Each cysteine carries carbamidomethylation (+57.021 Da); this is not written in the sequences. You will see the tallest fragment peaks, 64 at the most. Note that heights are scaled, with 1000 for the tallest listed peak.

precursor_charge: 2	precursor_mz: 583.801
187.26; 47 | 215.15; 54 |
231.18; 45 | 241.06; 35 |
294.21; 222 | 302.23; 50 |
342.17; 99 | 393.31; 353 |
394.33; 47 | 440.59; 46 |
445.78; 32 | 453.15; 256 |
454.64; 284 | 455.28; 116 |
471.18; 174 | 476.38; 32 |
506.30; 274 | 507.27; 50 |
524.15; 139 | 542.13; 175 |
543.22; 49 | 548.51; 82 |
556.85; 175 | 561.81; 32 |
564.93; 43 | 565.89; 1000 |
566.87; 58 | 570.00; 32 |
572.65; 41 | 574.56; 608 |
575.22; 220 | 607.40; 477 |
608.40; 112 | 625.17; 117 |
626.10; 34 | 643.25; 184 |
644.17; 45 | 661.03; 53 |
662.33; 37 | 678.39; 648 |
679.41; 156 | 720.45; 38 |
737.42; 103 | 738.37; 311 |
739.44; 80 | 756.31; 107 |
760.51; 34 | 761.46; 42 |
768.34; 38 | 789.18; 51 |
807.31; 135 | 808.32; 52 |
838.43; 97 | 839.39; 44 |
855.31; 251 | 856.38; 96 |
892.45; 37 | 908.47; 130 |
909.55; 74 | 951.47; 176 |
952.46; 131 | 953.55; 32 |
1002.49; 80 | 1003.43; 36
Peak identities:
- 294.21: y2 +FK
- 393.31: y3 +V
- 506.30: y4 +I
- 607.40: y5 +T
- 678.39: y6 +A
- 807.31: y7 +E
- 908.47: y8 +T
- 454.64: y8++
- 241.06: b2-H2O
- 342.17: b3-H2O
- 471.18: b4-H2O
- 542.13: b5-H2O
- 643.25: b6-H2O
- 756.31: b7-H2O
- 855.31: b8-H2O
- 1002.49: b9-H2O
- 231.18: a2
- 574.56: prec-H2O++
- 394.33: y3 iso1
- 507.27: y4 iso1
- 543.22: b5-H2O iso1
- 608.40: y5 iso1
- 644.17: b6-H2O iso1
- 679.41: y6 iso1
- 808.32: y7 iso1
- 856.38: b8-H2O iso1
- 909.55: y8 iso1
- 1003.43: b9-H2O iso1
Assignment: EETEATIVFK
P(correct): 0.99
Other possibilities: none close
Monoisotopic mass: 1165.5867 Da
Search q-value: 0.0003
Species: Magallana gigas
Order not fixed by the main ion series: F9-K10

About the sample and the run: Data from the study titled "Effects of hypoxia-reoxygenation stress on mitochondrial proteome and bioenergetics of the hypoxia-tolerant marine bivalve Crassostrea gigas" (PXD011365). Source organism: Magallana gigas. The sample: material: gill mitochondria; extract: phosphoprotein-enriched mitochondrial proteins. The digest was prepared with trypsin. Fragment masses are of low resolution, good to about 0.5 m/z.